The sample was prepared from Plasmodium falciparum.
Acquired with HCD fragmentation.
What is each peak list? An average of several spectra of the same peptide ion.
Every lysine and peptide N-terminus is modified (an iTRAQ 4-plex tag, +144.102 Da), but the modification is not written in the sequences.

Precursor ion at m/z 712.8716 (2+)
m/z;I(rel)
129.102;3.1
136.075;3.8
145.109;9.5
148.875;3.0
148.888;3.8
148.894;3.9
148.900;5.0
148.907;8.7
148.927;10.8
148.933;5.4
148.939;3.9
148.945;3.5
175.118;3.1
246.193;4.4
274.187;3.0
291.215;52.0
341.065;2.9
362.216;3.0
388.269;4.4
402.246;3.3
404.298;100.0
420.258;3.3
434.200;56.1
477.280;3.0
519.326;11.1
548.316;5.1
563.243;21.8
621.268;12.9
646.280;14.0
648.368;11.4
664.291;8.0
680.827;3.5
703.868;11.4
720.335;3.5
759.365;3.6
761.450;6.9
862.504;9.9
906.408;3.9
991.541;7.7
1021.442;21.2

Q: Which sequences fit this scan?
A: SSDETLEDIK (confidence 99%)

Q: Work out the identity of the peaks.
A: 291.215 y1, 404.298 y2, 519.326 y3, 648.368 y4, 761.450 y5, 862.504 y6, 991.541 y7, 434.200 b3, 563.243 b4, 664.291 b5, 906.408 b7, 1021.442 b8, 274.187 y1-NH3, 646.280 b5-H2O, 759.365 b6-H2O, 703.868 precursor-H2O++, 145.109 cleaved tag

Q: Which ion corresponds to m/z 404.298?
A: m/z 404.298 is due to y2, that is, the last 2 residues (IK), charge 1+.

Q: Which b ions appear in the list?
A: b3, b4, b5, b7 and b8.

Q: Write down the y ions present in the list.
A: y1, y2, y3, y4, y5, y6 and y7.